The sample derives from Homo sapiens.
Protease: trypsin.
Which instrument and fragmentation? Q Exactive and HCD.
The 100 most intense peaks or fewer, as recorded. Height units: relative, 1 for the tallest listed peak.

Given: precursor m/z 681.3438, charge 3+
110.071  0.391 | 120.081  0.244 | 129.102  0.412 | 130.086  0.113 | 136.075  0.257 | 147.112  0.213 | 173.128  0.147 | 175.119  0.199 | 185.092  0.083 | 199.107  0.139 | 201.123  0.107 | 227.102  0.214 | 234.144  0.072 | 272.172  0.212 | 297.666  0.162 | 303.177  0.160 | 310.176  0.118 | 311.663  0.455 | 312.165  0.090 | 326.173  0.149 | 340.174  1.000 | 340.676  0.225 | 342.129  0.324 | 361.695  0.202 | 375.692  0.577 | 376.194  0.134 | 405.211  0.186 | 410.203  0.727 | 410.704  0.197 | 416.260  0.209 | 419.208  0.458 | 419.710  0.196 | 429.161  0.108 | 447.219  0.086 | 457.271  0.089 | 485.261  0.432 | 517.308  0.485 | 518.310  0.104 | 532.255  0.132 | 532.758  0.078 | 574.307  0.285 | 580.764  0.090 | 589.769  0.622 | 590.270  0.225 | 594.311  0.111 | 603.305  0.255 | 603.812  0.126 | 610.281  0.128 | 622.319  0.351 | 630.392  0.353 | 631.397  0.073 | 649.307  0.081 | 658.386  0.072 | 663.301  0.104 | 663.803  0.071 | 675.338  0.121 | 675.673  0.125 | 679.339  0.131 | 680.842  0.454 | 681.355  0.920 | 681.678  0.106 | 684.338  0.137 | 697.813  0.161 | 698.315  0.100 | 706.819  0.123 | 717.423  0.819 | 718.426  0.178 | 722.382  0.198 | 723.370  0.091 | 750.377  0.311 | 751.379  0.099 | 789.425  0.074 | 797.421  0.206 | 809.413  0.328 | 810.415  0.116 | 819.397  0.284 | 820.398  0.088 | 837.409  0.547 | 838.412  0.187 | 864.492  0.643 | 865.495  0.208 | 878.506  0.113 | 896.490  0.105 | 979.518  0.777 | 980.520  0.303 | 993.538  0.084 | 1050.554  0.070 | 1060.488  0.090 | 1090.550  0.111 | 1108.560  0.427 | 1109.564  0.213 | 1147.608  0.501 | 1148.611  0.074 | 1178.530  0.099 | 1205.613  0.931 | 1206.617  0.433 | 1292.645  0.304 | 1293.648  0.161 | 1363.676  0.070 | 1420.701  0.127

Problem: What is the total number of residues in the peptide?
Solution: Its length is 19 residues.

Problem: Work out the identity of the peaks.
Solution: 175.119 y1, 303.177 y3, 416.260 y4, 517.308 y5, 630.392 y6, 717.423 y7, 864.492 y8, 979.518 y9, 1108.560 y10, 1205.613 y11, 603.305 y11 2+, 1292.645 y12, 1363.676 y13, 1420.701 y14, 485.261 b4, 622.319 b5, 311.663 b5 2+, 679.339 b6, 340.174 b6 2+, 750.377 b7, 375.692 b7 2+, 837.409 b8, 419.208 b8 2+, 532.255 b10 2+, 1178.530 b11, 589.769 b11 2+, 663.301 b12 2+, 706.819 b13 2+, 1090.550 y10-H2O, 819.397 b8-H2O, 410.203 b8-H2O 2+, 580.764 b11-H2O 2+, 697.813 b13-H2O 2+, 722.382 a7, 809.413 a8, 675.338 precursor-H2O 3+, 173.128 internal SL-CO, 185.092 internal SP, 199.107 internal PE-CO, 201.123 internal SL, 227.102 internal PE, 342.129 internal PED, 429.161 internal SPED, 110.071 imm H, 120.081 imm F, 312.165 b5 2+ isotope, 340.676 b6 2+ isotope, 376.194 b7 2+ isotope, 410.704 b8-H2O 2+ isotope, 419.710 b8 2+ isotope, 518.310 y5 isotope, 532.758 b10 2+ isotope, 590.270 b11 2+ isotope, 603.812 y11 2+ isotope, 631.397 y6 isotope, 663.803 b12 2+ isotope, 675.673 precursor-H2O 3+ isotope, 698.315 b13-H2O 2+ isotope, 718.426 y7 isotope, 751.379 b7 isotope, 810.415 a8 isotope, 820.398 b8-H2O isotope, 838.412 b8 isotope, 865.495 y8 isotope, 980.520 y9 isotope, 1109.564 y10 isotope, 1206.617 y11 isotope, 1293.648 y12 isotope

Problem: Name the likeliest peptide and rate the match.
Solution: RWAAHGASPEDFSLTLGAR
Probability: 0.99

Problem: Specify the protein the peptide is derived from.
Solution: Pleckstrin homology-like domain family B member 1 (PHLDB1, Q86UU1), residues 494 to 512.

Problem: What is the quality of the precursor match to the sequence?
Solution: The calculated m/z comes out at 681.3449, for an error of -1.7 ppm.

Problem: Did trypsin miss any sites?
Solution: The number of missed sites is 1: after R1.

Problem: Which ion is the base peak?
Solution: m/z 340.174 = b6 2+; the first 6 residues (RWAAHG), charge 2+.